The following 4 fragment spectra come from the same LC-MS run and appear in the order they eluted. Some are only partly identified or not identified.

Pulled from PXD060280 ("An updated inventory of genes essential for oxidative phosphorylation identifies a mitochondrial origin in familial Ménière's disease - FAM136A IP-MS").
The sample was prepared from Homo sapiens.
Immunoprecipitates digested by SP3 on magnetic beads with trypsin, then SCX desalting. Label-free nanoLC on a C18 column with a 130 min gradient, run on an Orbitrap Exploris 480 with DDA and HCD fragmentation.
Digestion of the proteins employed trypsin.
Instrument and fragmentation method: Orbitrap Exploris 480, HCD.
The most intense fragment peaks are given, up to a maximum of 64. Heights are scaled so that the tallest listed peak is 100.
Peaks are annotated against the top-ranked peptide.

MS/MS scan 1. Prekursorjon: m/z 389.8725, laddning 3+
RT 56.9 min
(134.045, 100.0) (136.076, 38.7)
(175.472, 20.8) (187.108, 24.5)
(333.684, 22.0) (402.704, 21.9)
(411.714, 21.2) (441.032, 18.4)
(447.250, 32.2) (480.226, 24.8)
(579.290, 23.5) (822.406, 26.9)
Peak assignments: 134.05 -> y1, 402.70 -> b8-H2O^2, 411.71 -> b8^2, 480.23 -> b5, 579.29 -> b6, 822.41 -> b8
Putative IDs:
1. GAVHDVKDVLD [moderate]

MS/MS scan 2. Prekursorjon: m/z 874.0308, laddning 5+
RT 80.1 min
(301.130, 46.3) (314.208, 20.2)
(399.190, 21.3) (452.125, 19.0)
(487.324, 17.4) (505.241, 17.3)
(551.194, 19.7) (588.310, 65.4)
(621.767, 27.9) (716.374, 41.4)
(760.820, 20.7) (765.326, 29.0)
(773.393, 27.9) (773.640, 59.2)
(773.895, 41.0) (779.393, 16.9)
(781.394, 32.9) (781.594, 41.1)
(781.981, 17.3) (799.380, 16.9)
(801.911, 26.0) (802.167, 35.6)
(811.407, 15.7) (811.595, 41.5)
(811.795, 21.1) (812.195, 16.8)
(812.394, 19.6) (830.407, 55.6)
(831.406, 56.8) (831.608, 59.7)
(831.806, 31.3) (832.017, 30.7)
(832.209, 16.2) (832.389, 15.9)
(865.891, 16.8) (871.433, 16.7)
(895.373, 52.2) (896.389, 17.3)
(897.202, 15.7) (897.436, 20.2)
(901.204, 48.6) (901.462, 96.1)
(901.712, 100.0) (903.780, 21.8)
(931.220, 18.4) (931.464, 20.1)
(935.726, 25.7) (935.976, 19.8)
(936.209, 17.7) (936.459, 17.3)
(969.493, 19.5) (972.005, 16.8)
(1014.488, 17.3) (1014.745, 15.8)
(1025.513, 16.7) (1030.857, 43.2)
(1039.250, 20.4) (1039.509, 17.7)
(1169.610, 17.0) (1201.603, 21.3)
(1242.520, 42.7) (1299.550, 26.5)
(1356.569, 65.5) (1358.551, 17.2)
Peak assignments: 314.21 -> b3, 487.32 -> y4, 765.33 -> b6, 830.41 -> y14^2, 936.46 -> y16^2, 969.49 -> y8, 1014.49 -> y17^2, 1030.86 -> y26^3
Putative IDs:
1. TIVC[Trioxidation]YHPSVDIPYEHTKPIPRPDPVHNNEETHDQVLK [very weak]

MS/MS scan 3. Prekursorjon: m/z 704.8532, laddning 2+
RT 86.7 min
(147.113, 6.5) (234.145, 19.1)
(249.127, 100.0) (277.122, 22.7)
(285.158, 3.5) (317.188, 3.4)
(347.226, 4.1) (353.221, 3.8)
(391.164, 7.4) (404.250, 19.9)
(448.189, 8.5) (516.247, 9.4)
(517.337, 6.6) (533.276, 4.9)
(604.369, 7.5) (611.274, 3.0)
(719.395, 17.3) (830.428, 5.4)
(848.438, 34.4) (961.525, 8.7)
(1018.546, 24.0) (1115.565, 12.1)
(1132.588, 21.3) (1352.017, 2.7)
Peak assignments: 147.11 -> y1, 234.15 -> y2, 249.13 -> a2, 277.12 -> b2, 285.16 -> internal LNG, 347.23 -> y3, 391.16 -> b3, 404.25 -> y4, 448.19 -> b4, 517.34 -> y5, 604.37 -> y6, 719.40 -> y7, 830.43 -> y8-H2O, 848.44 -> y8, 961.53 -> y9, 1018.55 -> y10, 1115.57 -> y11-NH3, 1132.59 -> y11
Putative IDs:
1. M[Dioxidation]LNGLEDSIGLSK [strong]
Modified residues: dioxidation on M1
Molecular formula: C58H101N15O23S

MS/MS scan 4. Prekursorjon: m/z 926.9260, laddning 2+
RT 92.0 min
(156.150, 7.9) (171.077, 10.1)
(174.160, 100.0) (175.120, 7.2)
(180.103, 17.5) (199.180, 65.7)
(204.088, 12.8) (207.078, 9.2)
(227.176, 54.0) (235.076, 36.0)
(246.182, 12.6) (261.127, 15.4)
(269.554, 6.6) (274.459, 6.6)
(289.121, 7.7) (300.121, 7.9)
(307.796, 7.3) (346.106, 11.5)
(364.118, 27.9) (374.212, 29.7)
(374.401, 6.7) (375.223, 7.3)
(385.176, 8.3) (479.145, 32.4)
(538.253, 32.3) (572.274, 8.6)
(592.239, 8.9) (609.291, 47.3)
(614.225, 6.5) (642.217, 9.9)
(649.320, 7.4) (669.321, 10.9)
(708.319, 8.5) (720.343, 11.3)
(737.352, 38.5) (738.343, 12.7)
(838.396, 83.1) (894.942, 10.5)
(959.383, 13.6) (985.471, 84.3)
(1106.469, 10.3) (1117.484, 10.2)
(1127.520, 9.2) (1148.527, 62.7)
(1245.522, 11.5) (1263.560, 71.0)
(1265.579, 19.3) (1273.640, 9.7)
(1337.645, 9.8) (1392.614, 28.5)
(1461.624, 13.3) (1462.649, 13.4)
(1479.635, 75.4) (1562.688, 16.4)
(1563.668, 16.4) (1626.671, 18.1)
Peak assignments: 199.18 -> a2, 207.08 -> internal M[Oxidation]S-CO, 227.18 -> b2, 235.08 -> internal M[Oxidation]S, 246.18 -> y2, 261.13 -> internal LM[Oxidation], 346.11 -> internal M[Oxidation]SE-H2O, 364.12 -> internal M[Oxidation]SE, 374.21 -> b3, 375.22 -> y3, 479.15 -> internal M[Oxidation]SED, 538.25 -> y4, 572.27 -> b5-H2O, 609.29 -> y5, 737.35 -> y6, 838.40 -> y7, 985.47 -> y8, 1148.53 -> y9, 1263.56 -> y10, 1392.61 -> y11, 1461.62 -> y12-H2O, 1479.64 -> y12, 1626.67 -> y13
Putative IDs:
1. LLM[Oxidation]SEDYFTQAM[Dioxidation]EVK [strong]
Modified residues: oxidation on M3 and dioxidation on M12
Molecular formula: C80H125N17O29S2